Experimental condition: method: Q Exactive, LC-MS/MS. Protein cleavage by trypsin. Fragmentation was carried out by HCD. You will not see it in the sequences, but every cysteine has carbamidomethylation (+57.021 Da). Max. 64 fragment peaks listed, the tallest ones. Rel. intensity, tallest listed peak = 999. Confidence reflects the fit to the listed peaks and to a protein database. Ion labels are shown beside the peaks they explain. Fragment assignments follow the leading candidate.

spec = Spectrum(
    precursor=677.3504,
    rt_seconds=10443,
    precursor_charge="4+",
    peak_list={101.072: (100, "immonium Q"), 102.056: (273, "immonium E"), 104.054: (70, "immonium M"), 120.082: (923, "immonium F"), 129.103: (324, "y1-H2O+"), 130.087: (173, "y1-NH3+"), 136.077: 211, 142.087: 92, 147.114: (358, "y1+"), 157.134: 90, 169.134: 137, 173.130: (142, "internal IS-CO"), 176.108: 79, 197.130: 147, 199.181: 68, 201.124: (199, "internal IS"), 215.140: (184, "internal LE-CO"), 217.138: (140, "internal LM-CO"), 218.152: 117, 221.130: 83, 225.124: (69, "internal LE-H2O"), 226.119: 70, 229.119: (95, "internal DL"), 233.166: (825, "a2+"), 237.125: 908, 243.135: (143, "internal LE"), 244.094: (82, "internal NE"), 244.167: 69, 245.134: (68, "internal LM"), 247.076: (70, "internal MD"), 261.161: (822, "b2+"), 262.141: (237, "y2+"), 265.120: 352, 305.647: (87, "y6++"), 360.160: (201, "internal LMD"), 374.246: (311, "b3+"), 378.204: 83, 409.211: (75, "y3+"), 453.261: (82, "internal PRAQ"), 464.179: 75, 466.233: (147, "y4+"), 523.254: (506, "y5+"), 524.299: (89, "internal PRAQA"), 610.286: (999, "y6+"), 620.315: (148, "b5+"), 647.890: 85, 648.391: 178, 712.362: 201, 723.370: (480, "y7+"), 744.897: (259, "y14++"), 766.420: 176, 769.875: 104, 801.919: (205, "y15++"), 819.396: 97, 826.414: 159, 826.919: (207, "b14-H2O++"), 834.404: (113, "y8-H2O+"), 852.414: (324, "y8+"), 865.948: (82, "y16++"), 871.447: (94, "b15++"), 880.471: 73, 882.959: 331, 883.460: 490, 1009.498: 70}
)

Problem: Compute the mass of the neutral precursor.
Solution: 2705.372 Da; that is (m/z − 1.00728) times 4.

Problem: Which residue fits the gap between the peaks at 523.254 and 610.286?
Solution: A difference of 87.032 is observed; it matches serine (S), residue mass 87.032.

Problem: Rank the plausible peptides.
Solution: IFLMDLNEQNPRAQALEISGGFDK
Probability correct: 0.99

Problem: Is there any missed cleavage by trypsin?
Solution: After R12; 1 in total.

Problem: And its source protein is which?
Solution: Serum paraoxonase/lactonase 3 (PON3, Q15166), residues 85 to 108.

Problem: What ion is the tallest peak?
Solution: m/z 610.286 is assigned as y6+, that is, the last 6 residues (SGGFDK), charge 1+.

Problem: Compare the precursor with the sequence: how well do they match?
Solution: Taking 677.3444 as the calculated m/z, the error equals +8.9 ppm.